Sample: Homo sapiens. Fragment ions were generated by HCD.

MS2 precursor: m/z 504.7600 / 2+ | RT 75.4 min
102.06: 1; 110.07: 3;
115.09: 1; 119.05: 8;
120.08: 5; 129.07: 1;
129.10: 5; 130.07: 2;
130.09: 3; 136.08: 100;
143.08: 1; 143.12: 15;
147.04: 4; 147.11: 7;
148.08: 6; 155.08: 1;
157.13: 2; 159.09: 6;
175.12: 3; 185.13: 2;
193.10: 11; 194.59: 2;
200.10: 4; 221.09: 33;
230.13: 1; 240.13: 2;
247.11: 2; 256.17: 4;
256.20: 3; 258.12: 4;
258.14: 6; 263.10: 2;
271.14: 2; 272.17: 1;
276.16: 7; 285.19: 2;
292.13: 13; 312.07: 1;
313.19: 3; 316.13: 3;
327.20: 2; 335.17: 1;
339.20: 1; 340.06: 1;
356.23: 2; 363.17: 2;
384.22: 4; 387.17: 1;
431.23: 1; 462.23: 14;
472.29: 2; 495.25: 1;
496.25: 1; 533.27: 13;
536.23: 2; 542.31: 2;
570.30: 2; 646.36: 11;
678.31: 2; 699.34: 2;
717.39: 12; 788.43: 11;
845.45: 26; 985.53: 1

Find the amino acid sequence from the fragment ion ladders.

The neutral mass calculated from the precursor m/z 504.7600 and charge 2+ is 1007.505 Da.

From the C-terminus, the y series, with water plus one proton (19.018) as its origin:
y1 147.11: +128.09 = K
y2 276.16: +129.05 = E
y3 462.23: +186.07 = W
y4 533.27: +71.04 = A
y5 646.36: +113.09 = L/I
y6 717.39: +71.03 = A
y7 788.43: +71.04 = A
y8 845.45: +57.02 = G
End of the y ladder to MH+: 163.06 = Y

With a proton (1.007) as the starting point, the b ladder from the N-terminus reads:
b2 221.09: +220.08 = possibly G + Y
b3 292.13: +71.04 = A
b4 363.17: +71.04 = A

Record: peptide YGAALAWEK, matched; mass 1007.508 Da, calculated. The steps do not tell L from I, so the letters chosen there are not shown by the ladders.

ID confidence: 99%
Annotated peaks: 147.11 -> y1 +K; 276.16 -> y2 +E; 462.23 -> y3 +W; 533.27 -> y4 +A; 646.36 -> y5 +L; 717.39 -> y6 +A; 788.43 -> y7 +A; 845.45 -> y8 +G; 221.09 -> b2 +YG; 292.13 -> b3 +A; 363.17 -> b4 +A; 129.10 -> y1-18; 130.09 -> y1-17; 258.14 -> y2-18; 193.10 -> a2; 335.17 -> a4; 496.25 -> p-17^2; 115.09 -> internal-AA-28; 129.07 -> internal-GA; 143.08 -> internal-AA; 157.13 -> internal-AL-28; 185.13 -> internal-AL; 200.10 -> internal-GAA; 230.13 -> internal-AW-28; 256.17 -> internal-AAL; 258.12 -> internal-AW; 313.19 -> internal-GAAL; 316.13 -> internal-WE; 327.20 -> internal-AALA; 387.17 -> internal-AWE; 102.06 -> Imm-E; 136.08 -> Imm-Y; 159.09 -> Imm-W